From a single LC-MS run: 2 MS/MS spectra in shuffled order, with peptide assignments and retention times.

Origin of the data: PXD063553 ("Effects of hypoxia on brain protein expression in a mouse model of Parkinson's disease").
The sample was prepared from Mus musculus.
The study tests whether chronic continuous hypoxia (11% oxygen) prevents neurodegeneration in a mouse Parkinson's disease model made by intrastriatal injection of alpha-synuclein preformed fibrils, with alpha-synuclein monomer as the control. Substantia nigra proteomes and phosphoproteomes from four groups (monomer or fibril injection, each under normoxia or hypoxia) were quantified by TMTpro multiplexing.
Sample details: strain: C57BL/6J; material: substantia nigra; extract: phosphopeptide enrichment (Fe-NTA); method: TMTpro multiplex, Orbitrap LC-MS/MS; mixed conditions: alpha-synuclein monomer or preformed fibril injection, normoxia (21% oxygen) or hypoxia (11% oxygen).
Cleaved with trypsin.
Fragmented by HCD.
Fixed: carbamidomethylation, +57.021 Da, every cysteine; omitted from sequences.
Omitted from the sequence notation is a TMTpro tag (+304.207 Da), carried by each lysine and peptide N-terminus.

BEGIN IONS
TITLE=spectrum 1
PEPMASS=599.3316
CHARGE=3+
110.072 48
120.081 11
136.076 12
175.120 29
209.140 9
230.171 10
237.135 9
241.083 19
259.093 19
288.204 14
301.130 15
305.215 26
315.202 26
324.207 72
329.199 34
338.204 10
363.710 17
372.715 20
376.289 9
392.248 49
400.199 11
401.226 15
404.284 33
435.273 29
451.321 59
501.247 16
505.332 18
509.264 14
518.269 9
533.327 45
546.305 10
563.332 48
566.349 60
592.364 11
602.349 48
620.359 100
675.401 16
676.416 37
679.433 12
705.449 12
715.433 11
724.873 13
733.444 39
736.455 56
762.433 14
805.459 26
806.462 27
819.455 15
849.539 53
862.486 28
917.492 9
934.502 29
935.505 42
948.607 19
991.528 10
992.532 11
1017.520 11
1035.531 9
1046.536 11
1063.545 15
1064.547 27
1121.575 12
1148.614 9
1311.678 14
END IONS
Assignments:
175.120,y1 +R
288.204,y2 +L
435.273,y3 +F
563.332,y4 +Q
676.416,y5 +I
805.459,y6 +E
934.502,y7 +E
1063.545,y8 +E
404.284,b1 +V
533.327,b2 +E
620.359,b3 +S
733.444,b4 +L
862.486,b5 +E
991.528,b6 +E
546.305,y4-NH3
602.349,b3-H2O
715.433,b4-H2O
376.289,a1
505.332,a2
592.364,a3
705.449,a4
120.081,immonium F
305.215,intact tag
992.532,b6 isotope
Matches:
1. VESLEEEIQFLR: 0.99
Recorded at 92.3 min

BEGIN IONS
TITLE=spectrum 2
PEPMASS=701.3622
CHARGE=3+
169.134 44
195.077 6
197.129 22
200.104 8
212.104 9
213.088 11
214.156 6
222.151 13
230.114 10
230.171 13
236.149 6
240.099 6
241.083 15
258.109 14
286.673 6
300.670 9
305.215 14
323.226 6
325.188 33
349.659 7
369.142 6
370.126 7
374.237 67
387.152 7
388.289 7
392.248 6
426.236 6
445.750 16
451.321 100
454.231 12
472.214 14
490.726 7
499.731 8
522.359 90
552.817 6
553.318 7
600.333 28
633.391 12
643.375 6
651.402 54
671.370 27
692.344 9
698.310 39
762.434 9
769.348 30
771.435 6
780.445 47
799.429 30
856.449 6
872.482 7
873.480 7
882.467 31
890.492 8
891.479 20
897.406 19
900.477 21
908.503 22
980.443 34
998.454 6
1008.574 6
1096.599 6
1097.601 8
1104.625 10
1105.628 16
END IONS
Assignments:
451.321,y1 +K
522.359,y2 +A
651.402,y3 +E
780.445,y4 +E
908.503,y5 +Q
1104.625,y7 +PV
552.817,y7(2+)
472.214,b1 +S(ph)
698.310,b3 +PE
769.348,b4 +A
897.406,b5 +Q
998.454,b6 +T
633.391,y3-H2O
762.434,y4-H2O
890.492,y5-H2O
891.479,y5-NH3
445.750,y5-H2O(2+)
600.333,b3-H3PO4
671.370,b4-H3PO4
799.429,b5-H3PO4
900.477,b6-H3PO4
980.443,b6-H2O
1096.599,b8-H3PO4
169.134,int. PV-CO
197.129,int. PV
200.104,int. AQ
212.104,int. QT-H2O
230.114,int. QT
240.099,int. QE-H2O
258.109,int. QE
325.188,int. PVQ
369.142,int. QEE-H2O
387.152,int. QEE
426.236,int. QTPV
454.231,int. PVQE
305.215,intact tag
553.318,y7(2+) isotope
Matches:
1. S(ph)PEAQTPVQEEAK: 0.99
Recorded at 31.2 min